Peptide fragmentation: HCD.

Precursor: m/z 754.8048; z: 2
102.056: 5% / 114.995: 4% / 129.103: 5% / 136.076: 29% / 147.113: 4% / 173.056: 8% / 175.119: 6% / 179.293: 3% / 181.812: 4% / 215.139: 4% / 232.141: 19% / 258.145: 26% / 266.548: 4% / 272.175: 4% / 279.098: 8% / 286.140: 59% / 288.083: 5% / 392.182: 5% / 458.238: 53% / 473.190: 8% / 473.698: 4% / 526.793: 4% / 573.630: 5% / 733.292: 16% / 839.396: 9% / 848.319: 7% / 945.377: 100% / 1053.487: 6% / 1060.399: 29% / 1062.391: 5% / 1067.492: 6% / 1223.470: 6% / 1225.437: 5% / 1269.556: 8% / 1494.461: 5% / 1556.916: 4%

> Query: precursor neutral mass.
From (m/z − 1.00728) × 2 we get 1507.595 Da.

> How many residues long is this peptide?
13 residues long.

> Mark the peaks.
y1+ = 175.12 | y2+ = 232.14 | y4+ = 458.24 | y6+ = 733.29 | y7+ = 848.32 | y8+ = 945.38 | y8++ = 473.19 | y9+ = 1060.40 | y10+ = 1223.47 | b2+ = 173.06 | b3+ = 286.14 | a3+ = 258.15 | YD internal = 279.10 | LYD internal = 392.18 | immonium E = 102.06 | immonium Y = 136.08

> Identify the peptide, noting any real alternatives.
- DGLYDPDC[Carbamidomethyl]DPEGR, almost certain